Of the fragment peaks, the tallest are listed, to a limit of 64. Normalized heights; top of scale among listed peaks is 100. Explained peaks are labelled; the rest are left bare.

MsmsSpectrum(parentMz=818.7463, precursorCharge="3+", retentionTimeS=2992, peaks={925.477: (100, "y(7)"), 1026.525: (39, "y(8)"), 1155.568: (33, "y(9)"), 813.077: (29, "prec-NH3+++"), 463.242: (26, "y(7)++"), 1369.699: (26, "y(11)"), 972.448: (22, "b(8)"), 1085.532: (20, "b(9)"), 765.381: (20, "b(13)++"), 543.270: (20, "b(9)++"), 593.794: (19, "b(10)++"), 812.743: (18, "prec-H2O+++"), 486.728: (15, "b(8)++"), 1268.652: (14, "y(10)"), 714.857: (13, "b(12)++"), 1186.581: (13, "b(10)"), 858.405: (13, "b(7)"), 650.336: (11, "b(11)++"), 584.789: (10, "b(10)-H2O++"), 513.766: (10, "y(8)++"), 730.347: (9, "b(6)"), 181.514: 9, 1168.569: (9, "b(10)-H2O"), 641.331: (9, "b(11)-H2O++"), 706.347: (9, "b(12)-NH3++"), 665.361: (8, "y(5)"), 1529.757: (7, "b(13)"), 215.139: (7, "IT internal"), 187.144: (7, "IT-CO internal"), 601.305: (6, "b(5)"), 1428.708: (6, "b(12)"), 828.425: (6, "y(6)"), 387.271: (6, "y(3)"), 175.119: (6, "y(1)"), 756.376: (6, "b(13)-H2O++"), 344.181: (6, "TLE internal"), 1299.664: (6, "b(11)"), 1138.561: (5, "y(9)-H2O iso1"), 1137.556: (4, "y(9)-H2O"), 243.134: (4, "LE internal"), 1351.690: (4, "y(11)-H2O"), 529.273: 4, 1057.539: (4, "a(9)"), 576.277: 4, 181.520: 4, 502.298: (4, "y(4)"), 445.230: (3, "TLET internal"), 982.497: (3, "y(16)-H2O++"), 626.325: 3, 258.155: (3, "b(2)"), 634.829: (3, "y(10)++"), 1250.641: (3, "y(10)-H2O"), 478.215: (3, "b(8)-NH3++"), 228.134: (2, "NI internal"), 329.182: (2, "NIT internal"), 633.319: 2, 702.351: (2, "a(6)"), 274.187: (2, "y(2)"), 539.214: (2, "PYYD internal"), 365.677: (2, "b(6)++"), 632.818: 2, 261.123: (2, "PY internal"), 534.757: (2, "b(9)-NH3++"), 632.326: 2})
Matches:
#1 TRTNQEQNITLETPYYDIVR (0.99)
Elemental formula: C106H168N30O37
Calculated mass: 2453.2187 Da
Backbone bonds with an ion: 16 of 19
Precursor neutral mass: 2453.217 Da
Stretches of unproven order: T1-R2, T3-Q5

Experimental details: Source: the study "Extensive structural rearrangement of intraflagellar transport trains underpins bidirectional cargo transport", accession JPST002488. Biological source: Chlamydomonas reinhardtii. Sample conditions: strain: CC-4422 (dhc1b-3, mt+); genotype: dhc1b-3 temperature-sensitive dynein-2 heavy chain mutant; material: cilia; treatment: 34 °C for 10 hours, in situ DSSO cross-linking; medium: Tris-acetate-phosphate (TAP); extract: DSSO cross-linked peptides, size exclusion chromatography fraction; fraction: SEC C4. The protein sample was treated with trypsin for digestion. Acquired on Orbitrap Eclipse.